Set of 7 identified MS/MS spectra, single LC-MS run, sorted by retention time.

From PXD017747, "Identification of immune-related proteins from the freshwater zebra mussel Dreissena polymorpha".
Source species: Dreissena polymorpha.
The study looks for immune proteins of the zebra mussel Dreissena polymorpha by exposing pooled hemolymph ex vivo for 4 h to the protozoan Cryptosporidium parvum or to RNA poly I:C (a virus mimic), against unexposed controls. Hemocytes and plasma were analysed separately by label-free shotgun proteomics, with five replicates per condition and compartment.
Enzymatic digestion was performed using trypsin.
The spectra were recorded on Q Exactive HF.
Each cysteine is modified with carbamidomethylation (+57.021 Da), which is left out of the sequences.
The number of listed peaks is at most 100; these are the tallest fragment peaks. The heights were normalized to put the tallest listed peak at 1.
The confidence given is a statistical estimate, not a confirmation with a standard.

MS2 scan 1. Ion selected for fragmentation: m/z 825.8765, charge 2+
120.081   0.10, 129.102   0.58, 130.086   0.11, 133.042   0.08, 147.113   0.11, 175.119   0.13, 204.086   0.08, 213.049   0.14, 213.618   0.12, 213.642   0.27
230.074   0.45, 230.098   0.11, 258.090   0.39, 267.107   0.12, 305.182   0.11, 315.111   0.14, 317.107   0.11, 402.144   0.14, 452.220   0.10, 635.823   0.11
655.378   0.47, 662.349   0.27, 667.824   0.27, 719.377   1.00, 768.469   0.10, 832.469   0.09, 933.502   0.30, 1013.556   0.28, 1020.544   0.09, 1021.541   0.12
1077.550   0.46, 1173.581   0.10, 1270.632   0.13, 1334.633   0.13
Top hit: NDSPCGSTIGPIM[+15.9949]SAK
Reliability: 0.99
Lower-ranked matches: none in contention
Modifications: oxidation on M13; Precursor mass error: -0.3 ppm; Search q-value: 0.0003; Protein match: Aspartyl aminopeptidase (DPMN_074403, A0A9D3YJQ0); Taxon: Dreissena polymorpha
Interpreted peaks: 129.102 -> y1-H2O; 130.086 -> y1-NH3; 133.042 -> imm C(cam); 147.113 -> y1; 213.049 -> b2-NH3; 230.074 -> b2; 258.090 -> internal-PC; 305.182 -> y3; 315.111 -> internal-PCG; 317.107 -> b3; 402.144 -> internal-SPCG; 452.220 -> y4; 635.823 -> y13-CH4SO 2+; 655.378 -> y7-CH4SO; 662.349 -> y6; 667.824 -> y13 2+; 719.377 -> y7; 832.469 -> y8; 933.502 -> y9; 1013.556 -> y11-CH4SO; 1020.544 -> y10; 1021.541 -> y10 isotope; 1077.550 -> y11; 1334.633 -> y13

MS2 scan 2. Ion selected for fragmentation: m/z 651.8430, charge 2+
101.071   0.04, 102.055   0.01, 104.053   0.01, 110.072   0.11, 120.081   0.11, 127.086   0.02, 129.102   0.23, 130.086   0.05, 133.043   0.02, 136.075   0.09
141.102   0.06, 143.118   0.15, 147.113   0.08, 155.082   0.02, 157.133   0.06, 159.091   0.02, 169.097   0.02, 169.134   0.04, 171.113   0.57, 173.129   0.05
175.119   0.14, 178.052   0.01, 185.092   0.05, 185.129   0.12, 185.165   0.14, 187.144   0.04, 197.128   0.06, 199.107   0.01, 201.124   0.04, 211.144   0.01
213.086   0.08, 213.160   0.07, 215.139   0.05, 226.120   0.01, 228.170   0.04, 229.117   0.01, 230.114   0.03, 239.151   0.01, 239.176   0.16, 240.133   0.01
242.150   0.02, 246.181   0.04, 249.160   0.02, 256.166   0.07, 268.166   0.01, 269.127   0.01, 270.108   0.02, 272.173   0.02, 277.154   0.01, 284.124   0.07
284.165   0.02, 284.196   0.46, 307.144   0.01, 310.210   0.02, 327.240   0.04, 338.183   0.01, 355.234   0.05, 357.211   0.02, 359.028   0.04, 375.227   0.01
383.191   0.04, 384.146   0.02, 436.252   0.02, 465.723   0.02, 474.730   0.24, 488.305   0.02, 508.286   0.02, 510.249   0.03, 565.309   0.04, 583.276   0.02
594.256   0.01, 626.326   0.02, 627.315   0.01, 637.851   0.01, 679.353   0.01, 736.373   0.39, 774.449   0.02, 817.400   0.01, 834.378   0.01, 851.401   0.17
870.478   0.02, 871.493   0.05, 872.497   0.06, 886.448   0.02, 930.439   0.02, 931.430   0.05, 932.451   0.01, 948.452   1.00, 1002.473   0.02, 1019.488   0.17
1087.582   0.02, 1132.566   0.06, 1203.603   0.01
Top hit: VALAPDGNGGLYR
Reliability: 0.99
Lower-ranked matches: none in contention
Modifications: none; Precursor mass error: -1.0 ppm; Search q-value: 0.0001; Protein match: UDP-N-acetylglucosamine diphosphorylase (DPMN_012763, A0A9D4N328); Taxon: Dreissena polymorpha
Interpreted peaks: 136.075 -> imm Y; 141.102 -> internal-AP-CO; 143.118 -> a2; 157.133 -> internal-AL-CO; 169.097 -> internal-AP; 171.113 -> b2; 175.119 -> y1; 185.092 -> internal-PD-CO; 185.129 -> internal-AL; 213.086 -> internal-PD; 249.160 -> internal-LY-CO; 256.166 -> internal-ALA; 270.108 -> internal-PDG; 277.154 -> internal-LY; 284.124 -> internal-APD; 284.196 -> b3; 327.240 -> a4; 338.183 -> y2; 355.234 -> b4; 465.723 -> y9-H2O 2+; 474.730 -> y9 2+; 508.286 -> y4; 510.249 -> y10 2+; 565.309 -> y5; 679.353 -> y6; 736.373 -> y7; 834.378 -> y8-NH3; 851.401 -> y8; 930.439 -> y9-H2O; 931.430 -> y9-NH3; 948.452 -> y9; 1019.488 -> y10; 1132.566 -> y11; 1203.603 -> y12

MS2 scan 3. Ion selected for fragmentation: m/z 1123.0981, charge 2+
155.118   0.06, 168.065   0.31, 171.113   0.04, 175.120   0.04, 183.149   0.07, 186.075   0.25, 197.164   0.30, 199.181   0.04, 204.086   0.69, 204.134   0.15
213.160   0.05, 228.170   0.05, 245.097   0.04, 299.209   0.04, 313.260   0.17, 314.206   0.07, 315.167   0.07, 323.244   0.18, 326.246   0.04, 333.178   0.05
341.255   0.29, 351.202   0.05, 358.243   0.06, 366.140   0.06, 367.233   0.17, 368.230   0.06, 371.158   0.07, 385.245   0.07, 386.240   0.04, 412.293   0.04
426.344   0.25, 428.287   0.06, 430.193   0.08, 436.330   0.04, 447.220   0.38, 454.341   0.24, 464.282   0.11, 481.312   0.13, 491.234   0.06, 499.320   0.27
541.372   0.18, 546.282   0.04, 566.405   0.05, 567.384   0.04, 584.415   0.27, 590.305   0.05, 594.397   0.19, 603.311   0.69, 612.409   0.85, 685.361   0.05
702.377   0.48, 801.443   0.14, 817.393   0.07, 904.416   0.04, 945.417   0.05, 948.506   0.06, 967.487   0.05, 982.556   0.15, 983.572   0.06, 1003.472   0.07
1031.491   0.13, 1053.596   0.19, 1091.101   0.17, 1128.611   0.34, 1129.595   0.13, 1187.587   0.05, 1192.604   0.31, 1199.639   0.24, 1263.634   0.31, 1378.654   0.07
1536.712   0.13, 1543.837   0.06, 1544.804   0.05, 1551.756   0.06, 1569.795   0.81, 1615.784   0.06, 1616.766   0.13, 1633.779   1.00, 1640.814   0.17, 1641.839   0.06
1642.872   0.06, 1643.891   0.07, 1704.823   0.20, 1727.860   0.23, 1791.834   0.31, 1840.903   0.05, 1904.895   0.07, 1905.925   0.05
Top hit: KVIISAPSADAPM[+15.9949]FVVGVNEGK
Reliability: 0.99
Lower-ranked matches: none in contention
Modifications: oxidation on M13; Precursor mass error: -0.3 ppm; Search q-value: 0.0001; Protein match: Glyceraldehyde-3-phosphate dehydrogenase (DPMN_123012, A0A9D4GTI0); Taxon: Dreissena polymorpha
Interpreted peaks: 204.134 -> y2; 213.160 -> internal-VI; 228.170 -> b2; 245.097 -> internal-PM[+15.9949]; 313.260 -> a3; 314.206 -> internal-IIS; 315.167 -> y3-H2O; 323.244 -> b3-H2O; 326.246 -> internal-VII; 333.178 -> y3; 341.255 -> b3; 371.158 -> internal-PSAD; 385.245 -> internal-IISA; 426.344 -> a4; 430.193 -> y4-NH3; 436.330 -> b4-H2O; 447.220 -> y4; 454.341 -> b4; 491.234 -> internal-PM[+15.9949]FV; 541.372 -> b5; 546.282 -> y5; 584.415 -> a6; 594.397 -> b6-H2O; 603.311 -> y6; 612.409 -> b6; 685.361 -> y7-NH3; 702.377 -> y7; 801.443 -> y8; 817.393 -> y16 2+; 948.506 -> y9; 982.556 -> b10; 1053.596 -> b11; 1091.101 -> precursor-CH4SO 2+; 1128.611 -> y11-CH4SO; 1192.604 -> y11; 1199.639 -> y12-CH4SO; 1263.634 -> y12; 1378.654 -> y13; 1536.712 -> y15; 1543.837 -> b15; 1569.795 -> y16-CH4SO; 1615.784 -> y16-H2O; 1616.766 -> y16-NH3; 1633.779 -> y16; 1642.872 -> b16; 1704.823 -> y17; 1727.860 -> y18-CH4SO; 1791.834 -> y18

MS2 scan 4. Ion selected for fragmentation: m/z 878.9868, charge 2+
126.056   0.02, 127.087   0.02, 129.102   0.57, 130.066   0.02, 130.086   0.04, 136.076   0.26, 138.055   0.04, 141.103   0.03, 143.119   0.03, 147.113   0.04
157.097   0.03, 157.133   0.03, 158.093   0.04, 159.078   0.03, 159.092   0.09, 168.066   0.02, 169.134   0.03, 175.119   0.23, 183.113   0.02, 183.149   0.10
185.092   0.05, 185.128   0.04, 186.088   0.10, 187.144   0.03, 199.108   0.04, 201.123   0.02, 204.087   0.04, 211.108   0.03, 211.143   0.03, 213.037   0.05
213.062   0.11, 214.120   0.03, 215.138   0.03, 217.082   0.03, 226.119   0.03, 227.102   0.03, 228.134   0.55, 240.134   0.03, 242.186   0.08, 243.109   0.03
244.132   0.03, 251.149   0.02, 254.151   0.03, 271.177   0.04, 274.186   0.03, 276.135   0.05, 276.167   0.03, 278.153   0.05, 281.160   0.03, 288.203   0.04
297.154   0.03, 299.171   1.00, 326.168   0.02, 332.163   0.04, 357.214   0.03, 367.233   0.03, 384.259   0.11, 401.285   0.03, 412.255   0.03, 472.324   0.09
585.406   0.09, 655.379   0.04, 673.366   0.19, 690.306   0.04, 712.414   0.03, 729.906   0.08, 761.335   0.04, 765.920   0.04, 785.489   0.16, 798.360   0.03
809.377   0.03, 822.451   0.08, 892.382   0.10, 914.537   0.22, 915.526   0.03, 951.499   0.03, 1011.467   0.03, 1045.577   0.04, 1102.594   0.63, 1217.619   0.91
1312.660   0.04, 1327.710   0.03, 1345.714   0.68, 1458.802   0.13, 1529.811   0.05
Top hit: INAIKDGMEAEIALLR
Reliability: 0.99
Lower-ranked matches: none in contention
Modifications: none; Precursor mass error: +2.1 ppm; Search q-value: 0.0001; Protein match: C-type lectin domain-containing protein (DPMN_100969, A0A9D4R7X0); Taxon: Dreissena polymorpha
Interpreted peaks: 157.133 -> internal-AI-CO; 158.093 -> y1-NH3; 175.119 -> y1; 185.128 -> internal-AI; 186.088 -> internal-NA; 211.108 -> b2-NH3; 228.134 -> b2; 242.186 -> internal-IK; 244.132 -> internal-KD; 271.177 -> a3; 281.160 -> b3-H2O; 288.203 -> y2; 299.171 -> b3; 357.214 -> internal-IKD; 384.259 -> y3-NH3; 401.285 -> y3; 412.255 -> b4; 472.324 -> y4; 585.406 -> y5; 655.379 -> b6; 673.366 -> y12 2+; 729.906 -> y13 2+; 785.489 -> y7; 822.451 -> y15 2+; 914.537 -> y8; 1045.577 -> y9; 1102.594 -> y10; 1217.619 -> y11; 1327.710 -> y12-H2O; 1345.714 -> y12; 1458.802 -> y13

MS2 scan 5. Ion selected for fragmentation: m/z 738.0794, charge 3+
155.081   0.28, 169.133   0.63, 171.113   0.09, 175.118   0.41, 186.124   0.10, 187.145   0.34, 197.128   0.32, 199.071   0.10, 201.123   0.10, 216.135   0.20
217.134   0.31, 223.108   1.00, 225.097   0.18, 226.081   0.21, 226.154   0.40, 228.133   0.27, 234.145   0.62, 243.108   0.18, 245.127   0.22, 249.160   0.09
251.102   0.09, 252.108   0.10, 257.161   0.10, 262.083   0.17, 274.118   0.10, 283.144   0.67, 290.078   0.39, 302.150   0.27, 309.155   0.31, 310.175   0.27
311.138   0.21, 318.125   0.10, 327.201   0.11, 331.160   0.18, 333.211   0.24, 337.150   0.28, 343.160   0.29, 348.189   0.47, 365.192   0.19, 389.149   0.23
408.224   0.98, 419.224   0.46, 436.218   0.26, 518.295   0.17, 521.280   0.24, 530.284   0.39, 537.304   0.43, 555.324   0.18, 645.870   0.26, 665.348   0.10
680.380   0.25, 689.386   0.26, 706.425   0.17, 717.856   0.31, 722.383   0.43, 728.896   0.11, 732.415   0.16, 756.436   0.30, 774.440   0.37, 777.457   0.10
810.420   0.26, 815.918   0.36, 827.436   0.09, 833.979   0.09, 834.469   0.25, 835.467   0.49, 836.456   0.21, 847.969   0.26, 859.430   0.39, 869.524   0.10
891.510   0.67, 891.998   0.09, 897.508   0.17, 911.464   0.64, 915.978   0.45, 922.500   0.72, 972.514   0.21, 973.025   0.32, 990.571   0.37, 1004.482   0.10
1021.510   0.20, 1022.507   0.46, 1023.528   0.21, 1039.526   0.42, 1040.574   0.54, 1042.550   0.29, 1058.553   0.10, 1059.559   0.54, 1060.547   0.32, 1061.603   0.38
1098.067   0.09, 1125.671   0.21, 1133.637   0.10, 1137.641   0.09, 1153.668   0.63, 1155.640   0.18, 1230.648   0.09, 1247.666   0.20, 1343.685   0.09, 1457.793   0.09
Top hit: KGPFLNVLNGIHSLGFVANSK
Reliability: 0.99
Lower-ranked matches: none in contention
Modifications: none; Precursor mass error: -0.0 ppm; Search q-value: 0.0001; Protein match: Calponin-homology (CH) domain-containing protein (DPMN_010357, A0A9D4S1G5); Taxon: Dreissena polymorpha
Interpreted peaks: 186.124 -> b2; 216.135 -> y2-H2O; 234.145 -> y2; 302.150 -> internal-GPF; 327.201 -> internal-LNV; 331.160 -> y3-NH3; 348.189 -> y3; 419.224 -> y4; 518.295 -> y5; 521.280 -> y10-H2O 2+; 530.284 -> y10 2+; 645.870 -> b12 2+; 680.380 -> b13-H2O 2+; 689.386 -> b13 2+; 722.383 -> y7; 728.896 -> y14 2+; 756.436 -> b7; 774.440 -> b15 2+; 835.467 -> y8; 847.969 -> b16 2+; 869.524 -> b8; 891.998 -> y17 2+; 897.508 -> b17 2+; 922.500 -> y9; 1059.559 -> y10; 1125.671 -> a11; 1153.668 -> b11

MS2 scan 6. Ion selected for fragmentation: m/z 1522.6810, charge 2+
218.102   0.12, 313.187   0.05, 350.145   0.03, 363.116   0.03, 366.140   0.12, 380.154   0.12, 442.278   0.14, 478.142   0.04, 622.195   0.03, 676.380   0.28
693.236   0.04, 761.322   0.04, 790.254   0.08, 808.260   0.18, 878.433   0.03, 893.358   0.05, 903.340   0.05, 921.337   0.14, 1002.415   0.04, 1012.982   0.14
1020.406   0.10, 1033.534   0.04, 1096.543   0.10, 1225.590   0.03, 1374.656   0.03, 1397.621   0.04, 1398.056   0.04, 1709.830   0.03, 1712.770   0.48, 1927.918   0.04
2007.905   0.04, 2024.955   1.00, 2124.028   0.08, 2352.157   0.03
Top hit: SGDACMADLVPSKPMCVEAFSDYAPLGR
Reliability: 0.90
Lower-ranked matches: none in contention
Modifications: only the fixed ones; Precursor mass error: -2.4 ppm; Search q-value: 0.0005; Protein match: Elongation factor 1-alpha (DPMN_070061, A0A9D3Z4Q3); Taxon: Dreissena polymorpha
Interpreted peaks: 313.187 -> internal-PSK; 363.116 -> internal-ACM; 442.278 -> y4; 478.142 -> internal-DACM; 622.195 -> b6; 676.380 -> y6; 693.236 -> b7; 790.254 -> b8-H2O; 808.260 -> b8; 878.433 -> y8; 903.340 -> b9-H2O; 921.337 -> b9; 1002.415 -> b10-H2O; 1012.982 -> y18 2+; 1020.406 -> b10; 1096.543 -> y10; 1225.590 -> y11; 1712.770 -> y15; 1927.918 -> y17; 2007.905 -> y18-NH3; 2024.955 -> y18; 2124.028 -> y19; 2352.157 -> y21

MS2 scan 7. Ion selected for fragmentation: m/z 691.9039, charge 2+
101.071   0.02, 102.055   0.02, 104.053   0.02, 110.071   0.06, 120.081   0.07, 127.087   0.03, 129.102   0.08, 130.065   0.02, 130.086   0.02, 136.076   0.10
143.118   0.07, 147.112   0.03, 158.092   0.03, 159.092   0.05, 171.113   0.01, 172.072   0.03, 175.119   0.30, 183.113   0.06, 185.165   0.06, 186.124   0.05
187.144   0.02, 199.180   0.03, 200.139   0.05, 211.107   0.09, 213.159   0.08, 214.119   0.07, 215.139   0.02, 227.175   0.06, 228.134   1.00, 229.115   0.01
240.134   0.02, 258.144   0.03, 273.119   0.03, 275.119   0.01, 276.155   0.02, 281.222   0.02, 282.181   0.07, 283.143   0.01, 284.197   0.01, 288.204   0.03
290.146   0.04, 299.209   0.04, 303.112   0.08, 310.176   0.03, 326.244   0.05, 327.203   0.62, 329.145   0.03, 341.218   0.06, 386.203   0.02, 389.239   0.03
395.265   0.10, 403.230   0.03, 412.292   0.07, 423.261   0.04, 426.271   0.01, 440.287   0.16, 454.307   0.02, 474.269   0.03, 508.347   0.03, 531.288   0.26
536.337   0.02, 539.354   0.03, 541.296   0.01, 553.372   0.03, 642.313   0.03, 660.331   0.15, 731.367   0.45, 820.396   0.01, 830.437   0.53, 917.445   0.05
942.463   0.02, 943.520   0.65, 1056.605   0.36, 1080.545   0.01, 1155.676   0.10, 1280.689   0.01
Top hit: LNVILVAEGAIDR
Reliability: 0.99
Lower-ranked matches: none in contention
Modifications: none; Precursor mass error: +0.2 ppm; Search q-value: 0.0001; Protein match: ATP-dependent 6-phosphofructokinase (DPMN_022614, A0A9D4NMT4); Taxon: Dreissena polymorpha
Interpreted peaks: 102.055 -> imm E; 143.118 -> internal-VA-CO; 158.092 -> y1-NH3; 171.113 -> internal-VA; 175.119 -> y1; 185.165 -> internal-VI-CO; 186.124 -> internal-NV-CO; 199.180 -> internal-IL-CO; 200.139 -> a2; 211.107 -> b2-NH3; 213.159 -> internal-VI; 214.119 -> internal-NV; 227.175 -> internal-IL; 228.134 -> b2; 273.119 -> y2-NH3; 284.197 -> internal-LVA; 290.146 -> y2; 299.209 -> a3; 310.176 -> b3-NH3; 326.244 -> internal-VIL; 327.203 -> b3; 329.145 -> internal-AEGA; 386.203 -> y3-NH3; 403.230 -> y3; 412.292 -> a4; 423.261 -> b4-NH3; 440.287 -> b4; 474.269 -> y4; 531.288 -> y5; 553.372 -> b5; 660.331 -> y6; 731.367 -> y7; 830.437 -> y8; 943.520 -> y9; 1056.605 -> y10; 1155.676 -> y11